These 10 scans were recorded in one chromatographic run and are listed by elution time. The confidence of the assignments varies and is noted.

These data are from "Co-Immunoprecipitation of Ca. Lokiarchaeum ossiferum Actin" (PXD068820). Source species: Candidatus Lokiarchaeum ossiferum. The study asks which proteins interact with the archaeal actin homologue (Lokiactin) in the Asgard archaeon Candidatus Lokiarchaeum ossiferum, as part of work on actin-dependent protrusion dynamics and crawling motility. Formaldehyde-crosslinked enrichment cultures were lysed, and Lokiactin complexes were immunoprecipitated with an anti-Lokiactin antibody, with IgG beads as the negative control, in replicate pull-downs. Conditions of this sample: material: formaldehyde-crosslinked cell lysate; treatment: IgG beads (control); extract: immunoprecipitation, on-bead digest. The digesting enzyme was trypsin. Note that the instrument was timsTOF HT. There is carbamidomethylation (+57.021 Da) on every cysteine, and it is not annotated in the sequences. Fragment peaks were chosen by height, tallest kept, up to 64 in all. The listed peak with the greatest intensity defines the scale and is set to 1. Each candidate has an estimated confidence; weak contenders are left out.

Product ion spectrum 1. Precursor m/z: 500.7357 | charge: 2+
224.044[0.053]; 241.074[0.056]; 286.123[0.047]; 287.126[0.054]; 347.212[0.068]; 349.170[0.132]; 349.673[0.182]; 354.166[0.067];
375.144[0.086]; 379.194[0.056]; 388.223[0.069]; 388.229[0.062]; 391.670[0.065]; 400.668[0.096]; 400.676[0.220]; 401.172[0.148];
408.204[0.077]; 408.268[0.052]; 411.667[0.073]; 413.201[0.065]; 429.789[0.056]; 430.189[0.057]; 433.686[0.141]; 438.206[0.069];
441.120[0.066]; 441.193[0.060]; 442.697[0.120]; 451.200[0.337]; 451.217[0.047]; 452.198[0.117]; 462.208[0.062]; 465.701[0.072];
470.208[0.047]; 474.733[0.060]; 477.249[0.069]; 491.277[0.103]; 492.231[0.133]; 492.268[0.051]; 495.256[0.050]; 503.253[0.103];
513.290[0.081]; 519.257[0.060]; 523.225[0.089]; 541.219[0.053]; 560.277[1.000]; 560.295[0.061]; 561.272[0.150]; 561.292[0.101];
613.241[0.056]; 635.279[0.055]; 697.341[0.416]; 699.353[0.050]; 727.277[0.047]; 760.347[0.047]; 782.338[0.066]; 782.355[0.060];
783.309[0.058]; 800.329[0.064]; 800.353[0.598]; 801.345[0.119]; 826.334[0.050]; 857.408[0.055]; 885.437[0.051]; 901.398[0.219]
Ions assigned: -
Best candidate: unknown
Precursor neutral mass: 999.457 Da

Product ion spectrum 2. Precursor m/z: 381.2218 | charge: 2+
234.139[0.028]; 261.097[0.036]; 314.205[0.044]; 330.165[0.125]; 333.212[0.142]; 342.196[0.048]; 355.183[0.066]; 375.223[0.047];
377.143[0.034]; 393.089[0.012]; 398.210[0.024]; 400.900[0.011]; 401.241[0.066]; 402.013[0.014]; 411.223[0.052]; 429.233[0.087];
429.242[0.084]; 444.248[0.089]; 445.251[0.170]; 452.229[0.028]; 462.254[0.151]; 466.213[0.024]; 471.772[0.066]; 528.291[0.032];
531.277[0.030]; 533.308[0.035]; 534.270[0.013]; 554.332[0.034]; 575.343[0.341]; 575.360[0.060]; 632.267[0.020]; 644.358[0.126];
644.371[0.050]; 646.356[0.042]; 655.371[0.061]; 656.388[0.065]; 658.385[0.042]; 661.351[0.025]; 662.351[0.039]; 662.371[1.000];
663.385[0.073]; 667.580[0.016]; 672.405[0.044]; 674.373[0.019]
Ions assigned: {"SIE internal": 330.165, "y3": 333.212, "a4": 401.241, "b4-H2O": 411.223, "b4": 429.233, "y4-H2O": 444.248, "y4": 462.254, "y5": 575.343, "y6-H2O": 644.358, "y6": 662.371}
Best candidate: VSIEVSK
ID confidence: 80%
Close rivals: none of these, probability 20%
Precursor neutral mass: 760.429 Da

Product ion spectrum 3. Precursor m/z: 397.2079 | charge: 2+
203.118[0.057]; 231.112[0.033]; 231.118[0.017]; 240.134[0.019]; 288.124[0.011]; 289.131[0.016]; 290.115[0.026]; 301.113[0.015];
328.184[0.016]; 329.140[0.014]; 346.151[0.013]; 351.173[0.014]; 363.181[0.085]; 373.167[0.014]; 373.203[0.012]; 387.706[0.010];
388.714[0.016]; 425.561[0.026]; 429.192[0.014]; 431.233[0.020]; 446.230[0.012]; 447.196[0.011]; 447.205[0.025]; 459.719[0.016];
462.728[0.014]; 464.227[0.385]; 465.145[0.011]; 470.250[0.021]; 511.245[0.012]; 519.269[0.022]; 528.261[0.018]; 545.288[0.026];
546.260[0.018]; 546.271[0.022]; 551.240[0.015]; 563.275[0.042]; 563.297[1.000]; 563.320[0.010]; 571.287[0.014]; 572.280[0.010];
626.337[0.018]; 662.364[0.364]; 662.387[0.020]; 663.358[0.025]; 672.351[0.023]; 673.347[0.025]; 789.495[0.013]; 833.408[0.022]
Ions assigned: {"b2": 231.118, "y2-NH3": 289.131, "TGM internal": 290.115, "y3-NH3": 346.151, "y3": 363.181, "b4": 431.233, "y4-NH3": 447.205, "y4": 464.227, "y5-H2O": 545.288, "y5-NH3": 546.271, "y5": 563.297, "y6": 662.364}
Best candidate: MVVTGMR
ID confidence: 85%
Close rivals: none of these, probability 15%
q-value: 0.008; Precursor neutral mass: 792.401 Da

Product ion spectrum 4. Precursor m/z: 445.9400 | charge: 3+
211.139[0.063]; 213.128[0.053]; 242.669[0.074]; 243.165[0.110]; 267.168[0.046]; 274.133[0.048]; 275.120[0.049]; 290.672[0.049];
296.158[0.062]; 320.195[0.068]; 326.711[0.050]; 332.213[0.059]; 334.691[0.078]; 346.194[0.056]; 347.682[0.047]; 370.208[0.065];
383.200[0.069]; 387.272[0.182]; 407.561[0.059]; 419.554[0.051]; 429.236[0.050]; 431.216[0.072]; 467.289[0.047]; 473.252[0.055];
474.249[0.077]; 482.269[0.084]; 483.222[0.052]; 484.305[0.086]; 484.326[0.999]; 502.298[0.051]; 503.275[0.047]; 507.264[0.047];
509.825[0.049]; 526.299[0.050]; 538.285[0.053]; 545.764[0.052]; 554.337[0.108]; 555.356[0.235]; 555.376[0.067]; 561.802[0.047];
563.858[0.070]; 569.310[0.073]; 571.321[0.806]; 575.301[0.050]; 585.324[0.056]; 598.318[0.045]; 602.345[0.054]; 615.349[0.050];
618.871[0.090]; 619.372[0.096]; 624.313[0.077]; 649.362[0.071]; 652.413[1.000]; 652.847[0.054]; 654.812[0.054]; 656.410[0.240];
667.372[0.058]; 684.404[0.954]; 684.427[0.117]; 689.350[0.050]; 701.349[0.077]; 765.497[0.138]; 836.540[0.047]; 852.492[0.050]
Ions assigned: -
Best candidate: no confident match
Precursor neutral mass: 1334.798 Da

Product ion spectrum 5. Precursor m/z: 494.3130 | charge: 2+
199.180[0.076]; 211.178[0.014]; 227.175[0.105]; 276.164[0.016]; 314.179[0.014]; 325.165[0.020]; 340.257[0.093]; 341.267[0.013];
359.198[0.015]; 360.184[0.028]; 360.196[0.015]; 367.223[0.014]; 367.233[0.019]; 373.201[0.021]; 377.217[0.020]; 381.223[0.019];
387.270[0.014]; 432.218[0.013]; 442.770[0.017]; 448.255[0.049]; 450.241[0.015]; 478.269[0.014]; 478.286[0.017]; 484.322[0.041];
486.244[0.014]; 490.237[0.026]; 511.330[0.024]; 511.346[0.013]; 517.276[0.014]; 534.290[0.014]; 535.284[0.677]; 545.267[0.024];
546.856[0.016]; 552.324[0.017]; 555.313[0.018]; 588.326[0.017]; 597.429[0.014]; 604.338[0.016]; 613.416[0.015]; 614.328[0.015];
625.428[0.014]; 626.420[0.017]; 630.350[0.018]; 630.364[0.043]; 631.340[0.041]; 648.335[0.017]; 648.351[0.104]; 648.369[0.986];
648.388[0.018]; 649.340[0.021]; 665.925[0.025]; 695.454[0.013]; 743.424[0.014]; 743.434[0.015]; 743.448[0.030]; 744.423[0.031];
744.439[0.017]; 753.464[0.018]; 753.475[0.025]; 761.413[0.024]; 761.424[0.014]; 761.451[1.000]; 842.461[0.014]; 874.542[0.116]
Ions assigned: {"a2": 199.180, "b2": 227.175, "b3": 340.257, "y6++": 381.223, "y4": 535.284, "y5-NH3": 631.340, "y5": 648.369, "y6-NH3": 744.423, "y6": 761.451, "y7": 874.542}
Best candidate: IILIM(ox)GRR
ID confidence: 50%
Close rivals: none of these, probability 50%
Precursor neutral mass: 986.611 Da

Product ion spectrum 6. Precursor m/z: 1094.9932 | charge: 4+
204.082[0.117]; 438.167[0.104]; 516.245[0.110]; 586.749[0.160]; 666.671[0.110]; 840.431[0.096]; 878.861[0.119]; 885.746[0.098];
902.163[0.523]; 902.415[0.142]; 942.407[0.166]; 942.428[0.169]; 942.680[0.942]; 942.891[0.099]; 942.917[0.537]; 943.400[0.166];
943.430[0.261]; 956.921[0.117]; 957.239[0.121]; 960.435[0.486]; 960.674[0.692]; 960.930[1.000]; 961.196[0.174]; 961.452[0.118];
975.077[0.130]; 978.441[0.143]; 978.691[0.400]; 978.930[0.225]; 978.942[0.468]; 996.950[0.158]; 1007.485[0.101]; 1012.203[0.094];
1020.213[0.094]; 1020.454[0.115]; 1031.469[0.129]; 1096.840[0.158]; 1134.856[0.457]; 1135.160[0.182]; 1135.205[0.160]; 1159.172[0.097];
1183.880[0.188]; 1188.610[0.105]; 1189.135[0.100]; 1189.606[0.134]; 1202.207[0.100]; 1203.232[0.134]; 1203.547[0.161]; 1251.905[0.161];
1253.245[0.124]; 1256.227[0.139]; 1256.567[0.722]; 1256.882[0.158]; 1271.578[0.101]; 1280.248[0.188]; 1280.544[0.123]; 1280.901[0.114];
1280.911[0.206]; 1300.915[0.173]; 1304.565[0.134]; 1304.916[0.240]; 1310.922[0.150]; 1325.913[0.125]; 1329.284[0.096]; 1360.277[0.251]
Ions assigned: -
Best candidate: unassigned
Precursor neutral mass: 4375.944 Da

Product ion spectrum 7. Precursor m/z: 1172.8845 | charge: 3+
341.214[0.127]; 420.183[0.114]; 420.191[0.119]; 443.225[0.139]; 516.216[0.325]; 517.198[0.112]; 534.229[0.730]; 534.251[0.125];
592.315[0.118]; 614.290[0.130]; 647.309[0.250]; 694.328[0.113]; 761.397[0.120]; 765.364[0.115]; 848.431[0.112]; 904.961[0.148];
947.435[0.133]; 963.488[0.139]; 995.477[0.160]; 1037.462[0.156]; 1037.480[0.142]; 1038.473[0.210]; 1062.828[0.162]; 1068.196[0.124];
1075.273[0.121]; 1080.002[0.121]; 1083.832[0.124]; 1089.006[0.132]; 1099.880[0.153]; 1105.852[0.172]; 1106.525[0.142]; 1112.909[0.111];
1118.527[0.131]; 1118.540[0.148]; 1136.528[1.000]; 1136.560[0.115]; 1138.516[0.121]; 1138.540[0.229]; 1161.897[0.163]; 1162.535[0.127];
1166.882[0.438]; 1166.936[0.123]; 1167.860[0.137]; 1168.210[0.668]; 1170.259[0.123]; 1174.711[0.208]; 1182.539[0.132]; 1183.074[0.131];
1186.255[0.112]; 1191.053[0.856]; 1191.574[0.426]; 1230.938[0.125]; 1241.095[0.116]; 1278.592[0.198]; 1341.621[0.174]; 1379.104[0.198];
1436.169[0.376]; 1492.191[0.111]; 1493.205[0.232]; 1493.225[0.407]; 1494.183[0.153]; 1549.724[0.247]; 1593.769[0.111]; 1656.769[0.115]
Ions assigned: -
Best candidate: no confident match
Precursor neutral mass: 3515.632 Da

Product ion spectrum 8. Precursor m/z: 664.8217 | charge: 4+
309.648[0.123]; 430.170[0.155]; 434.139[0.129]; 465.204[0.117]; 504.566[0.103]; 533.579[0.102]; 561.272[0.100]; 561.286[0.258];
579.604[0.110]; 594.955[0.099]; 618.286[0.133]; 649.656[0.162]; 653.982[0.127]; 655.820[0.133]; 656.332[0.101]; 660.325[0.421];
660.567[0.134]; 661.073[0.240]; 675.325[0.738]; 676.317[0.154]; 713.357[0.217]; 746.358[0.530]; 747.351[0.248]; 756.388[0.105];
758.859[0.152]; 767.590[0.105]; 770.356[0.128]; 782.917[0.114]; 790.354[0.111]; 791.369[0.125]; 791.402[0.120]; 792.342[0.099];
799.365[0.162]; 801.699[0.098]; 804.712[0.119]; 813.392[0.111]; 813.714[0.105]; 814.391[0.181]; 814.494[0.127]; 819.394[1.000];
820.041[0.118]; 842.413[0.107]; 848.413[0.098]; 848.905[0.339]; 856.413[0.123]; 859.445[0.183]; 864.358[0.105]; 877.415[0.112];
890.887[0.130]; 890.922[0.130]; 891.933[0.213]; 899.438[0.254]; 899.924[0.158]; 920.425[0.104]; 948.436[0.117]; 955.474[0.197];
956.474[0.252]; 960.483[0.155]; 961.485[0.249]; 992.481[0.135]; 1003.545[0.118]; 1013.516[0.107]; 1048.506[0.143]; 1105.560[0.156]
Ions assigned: -
Best candidate: not identified
Precursor neutral mass: 2655.258 Da

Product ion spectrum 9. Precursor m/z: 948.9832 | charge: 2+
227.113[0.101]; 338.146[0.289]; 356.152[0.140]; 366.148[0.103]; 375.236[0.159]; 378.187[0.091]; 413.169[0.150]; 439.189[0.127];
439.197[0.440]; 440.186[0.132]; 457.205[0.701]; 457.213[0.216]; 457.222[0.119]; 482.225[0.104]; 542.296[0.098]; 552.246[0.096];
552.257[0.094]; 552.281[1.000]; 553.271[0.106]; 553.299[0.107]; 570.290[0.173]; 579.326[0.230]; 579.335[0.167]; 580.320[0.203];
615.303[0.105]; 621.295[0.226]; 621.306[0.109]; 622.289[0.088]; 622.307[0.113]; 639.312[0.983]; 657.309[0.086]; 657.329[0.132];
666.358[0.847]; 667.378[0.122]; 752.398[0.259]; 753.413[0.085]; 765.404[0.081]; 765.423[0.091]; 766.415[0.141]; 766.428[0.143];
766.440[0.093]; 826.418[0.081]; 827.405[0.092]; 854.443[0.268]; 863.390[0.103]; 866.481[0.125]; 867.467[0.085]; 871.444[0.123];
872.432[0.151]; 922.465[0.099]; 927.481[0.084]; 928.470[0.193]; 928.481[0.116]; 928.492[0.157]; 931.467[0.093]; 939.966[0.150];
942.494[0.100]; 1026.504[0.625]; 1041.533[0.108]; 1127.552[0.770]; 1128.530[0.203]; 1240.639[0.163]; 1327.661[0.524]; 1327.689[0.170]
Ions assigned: {"b5-H2O": 439.197, "b5": 457.205, "a6": 542.296, "y4": 552.281, "b6-NH3": 553.271, "b6": 570.290, "y5-H2O": 621.295, "y5-NH3": 622.289, "y5": 639.312, "b7": 657.329, "b8-H2O": 752.398, "y15-NH3++": 826.418, "precursor-H2O++": 939.966, "y9": 1127.552, "y10": 1240.639, "y11": 1327.661}
Best candidate: DINGGISLNINFSQNYK
ID confidence: 50%
Close rivals: DINGGSILNINFSQNYK, probability 5%; none of these, probability 45%
Two adjacent residues could be the other way round.
Precursor neutral mass: 1895.952 Da

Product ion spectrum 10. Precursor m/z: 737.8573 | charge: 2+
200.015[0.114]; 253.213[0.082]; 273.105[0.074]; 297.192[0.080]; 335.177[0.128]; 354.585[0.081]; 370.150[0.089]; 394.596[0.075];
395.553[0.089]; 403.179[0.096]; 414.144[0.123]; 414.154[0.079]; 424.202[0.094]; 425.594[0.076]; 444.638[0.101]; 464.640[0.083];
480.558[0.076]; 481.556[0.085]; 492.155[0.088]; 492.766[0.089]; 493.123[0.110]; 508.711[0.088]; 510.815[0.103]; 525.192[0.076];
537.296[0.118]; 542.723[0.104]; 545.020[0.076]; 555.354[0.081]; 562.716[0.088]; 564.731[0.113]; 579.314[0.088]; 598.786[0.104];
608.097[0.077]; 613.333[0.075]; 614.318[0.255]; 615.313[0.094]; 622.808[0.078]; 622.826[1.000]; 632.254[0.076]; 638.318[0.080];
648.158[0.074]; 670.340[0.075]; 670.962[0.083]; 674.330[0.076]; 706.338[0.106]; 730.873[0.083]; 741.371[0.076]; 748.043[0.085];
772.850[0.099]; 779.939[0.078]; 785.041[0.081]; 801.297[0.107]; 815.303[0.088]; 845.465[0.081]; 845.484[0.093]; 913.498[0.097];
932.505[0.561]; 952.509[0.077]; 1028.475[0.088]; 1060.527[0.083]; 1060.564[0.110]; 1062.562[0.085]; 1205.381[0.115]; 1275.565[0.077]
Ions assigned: -
Best candidate: no peptide assigned
Precursor neutral mass: 1473.700 Da